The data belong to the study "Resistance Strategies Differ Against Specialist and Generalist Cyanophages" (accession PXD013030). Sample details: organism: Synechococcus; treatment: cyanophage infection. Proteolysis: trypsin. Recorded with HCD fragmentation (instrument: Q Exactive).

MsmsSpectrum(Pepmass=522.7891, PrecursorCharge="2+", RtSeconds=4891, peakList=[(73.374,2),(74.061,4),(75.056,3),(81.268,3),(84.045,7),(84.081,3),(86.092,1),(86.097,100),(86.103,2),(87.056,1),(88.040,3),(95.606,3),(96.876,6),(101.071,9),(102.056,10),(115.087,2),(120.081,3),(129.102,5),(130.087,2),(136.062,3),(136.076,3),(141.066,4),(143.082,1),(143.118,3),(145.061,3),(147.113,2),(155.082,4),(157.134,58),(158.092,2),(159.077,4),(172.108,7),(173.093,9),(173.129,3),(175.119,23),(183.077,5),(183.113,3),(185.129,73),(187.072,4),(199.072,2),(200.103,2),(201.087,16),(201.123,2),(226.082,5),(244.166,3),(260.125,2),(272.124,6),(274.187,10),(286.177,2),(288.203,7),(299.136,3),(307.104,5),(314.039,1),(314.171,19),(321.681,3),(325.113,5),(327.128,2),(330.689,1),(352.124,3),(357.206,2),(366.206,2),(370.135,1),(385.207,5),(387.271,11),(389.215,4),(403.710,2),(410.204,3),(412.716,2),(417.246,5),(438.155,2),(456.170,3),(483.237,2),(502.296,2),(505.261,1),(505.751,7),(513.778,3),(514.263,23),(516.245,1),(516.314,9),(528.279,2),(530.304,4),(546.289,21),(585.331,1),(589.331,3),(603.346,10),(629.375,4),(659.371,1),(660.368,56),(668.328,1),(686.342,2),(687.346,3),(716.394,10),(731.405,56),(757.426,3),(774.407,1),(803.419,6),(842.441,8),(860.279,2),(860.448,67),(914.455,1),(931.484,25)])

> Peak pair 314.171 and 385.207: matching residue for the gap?
A gap of 71.036 fits alanine (A), residue mass 71.037.

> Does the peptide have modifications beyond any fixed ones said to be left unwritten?
No reportable modification.

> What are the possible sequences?
LAEAGSEIVR
Confidence: 0.99
Next best: none found

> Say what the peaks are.
y1 (175.12), y2 (274.19), y3 (387.27), y4 (516.31), y5 (603.35), y6 (660.37), y6^2 (330.69), y7 (731.41), y7^2 (366.21), y8 (860.45), y9 (931.48), b2 (185.13), b3 (314.17), b4 (385.21), y1-NH3 (158.09), y5-H2O (585.33), y6-H2O^2 (321.68), y8-H2O (842.44), y9-NH3 (914.46), a2 (157.13), a3 (286.18), precursor-H2O^2 (513.78), internal GS (145.06), internal AE-CO (173.09), internal AE-H2O (183.08), internal AE (201.09), internal AEA (272.12), imm E-H2O (84.05), imm L/I (86.10), imm E (102.06)